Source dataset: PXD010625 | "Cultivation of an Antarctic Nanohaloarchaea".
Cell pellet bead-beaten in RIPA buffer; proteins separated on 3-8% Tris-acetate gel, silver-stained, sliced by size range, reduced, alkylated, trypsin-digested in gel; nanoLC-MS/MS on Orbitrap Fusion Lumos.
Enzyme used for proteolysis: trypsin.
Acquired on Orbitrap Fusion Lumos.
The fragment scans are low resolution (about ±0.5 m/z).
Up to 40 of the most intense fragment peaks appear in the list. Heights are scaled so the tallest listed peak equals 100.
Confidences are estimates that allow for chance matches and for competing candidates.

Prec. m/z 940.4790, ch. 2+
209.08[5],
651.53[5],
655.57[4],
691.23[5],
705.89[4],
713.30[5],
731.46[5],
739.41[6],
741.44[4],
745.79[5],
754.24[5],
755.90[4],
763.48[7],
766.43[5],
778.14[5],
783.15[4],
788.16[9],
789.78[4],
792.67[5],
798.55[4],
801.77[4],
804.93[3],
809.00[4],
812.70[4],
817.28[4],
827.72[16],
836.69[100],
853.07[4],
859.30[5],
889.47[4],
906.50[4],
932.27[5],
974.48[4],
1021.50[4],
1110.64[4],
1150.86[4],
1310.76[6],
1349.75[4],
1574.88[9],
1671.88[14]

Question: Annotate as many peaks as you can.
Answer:
- 691.23: y6
- 906.50: y8 +QS
- 1021.50: y9 +D
- 1349.75: y12 +AEK
- 739.41: y13 2+ +K
- 1574.88: y14 +P
- 788.16: y14 2+
- 1671.88: y15 +P
- 836.69: y15 2+
- 209.08: b2 +AH
- 731.46: b7
- 859.30: b8 +K
- 974.48: b9 +D
- 889.47: y8-NH3
- 827.72: y15-H2O 2+
- 713.30: b7-H2O

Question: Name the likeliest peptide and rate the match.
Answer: AHPPKAEKDQSESINTK
Posterior probability: 99%

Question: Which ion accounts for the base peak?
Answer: The peak at m/z 836.69 comes from y15 2+, that is, the last 15 residues (PPKAEKDQSESINTK), charge 2+.

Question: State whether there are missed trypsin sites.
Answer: 2; cleavage was missed after K5 and K8.